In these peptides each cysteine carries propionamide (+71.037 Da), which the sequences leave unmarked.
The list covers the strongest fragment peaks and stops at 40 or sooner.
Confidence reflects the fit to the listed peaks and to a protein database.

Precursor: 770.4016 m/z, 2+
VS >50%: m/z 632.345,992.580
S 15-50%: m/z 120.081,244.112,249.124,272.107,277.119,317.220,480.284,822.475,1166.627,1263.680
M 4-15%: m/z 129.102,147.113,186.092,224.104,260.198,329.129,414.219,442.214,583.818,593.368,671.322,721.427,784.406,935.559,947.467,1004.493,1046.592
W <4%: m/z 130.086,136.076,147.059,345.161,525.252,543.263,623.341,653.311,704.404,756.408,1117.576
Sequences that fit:
  FEPCGLTQLYGLK: 99%
Molecular formula: C71H110N16O20S
Calculated mass: 1538.7803 Da
Precursor mass error: +5.4 ppm
Cleavages seen: 11 of 12
Precursor neutral mass: 1538.789 Da
Stretches of unproven order: F1-E2
Labelled peaks: imm F 120.081; y1-H2O+ 129.102; y1-NH3+ 130.086; imm Y 136.076; y1+ 147.113; int. PC-CO 244.112; a2+ 249.124; y2+ 260.198; int. PC 272.107; b2+ 277.119; y3+ 317.220; int. PCG 329.129; int. CGL 345.161; int. PCGL 442.214; y4+ 480.284; int. PCGLT 543.263; y10++ 583.818; y5+ 593.368; y11-H2O++ 623.341; y11++ 632.345; int. PCGLTQ 671.322; y6-NH3+ 704.404; y6+ 721.427; y7+ 822.475; y8+ 935.559; y9+ 992.580; y10+ 1166.627; y11+ 1263.680

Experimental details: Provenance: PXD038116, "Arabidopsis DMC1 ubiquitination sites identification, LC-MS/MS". Conditions of this sample: organism: Arabidopsis thaliana; material: recombinant DMC1 protein purified from Escherichia coli; treatment: in vitro ubiquitination assay. The peptides come from proteins digested with trypsin. Spectra from Orbitrap Fusion Lumos.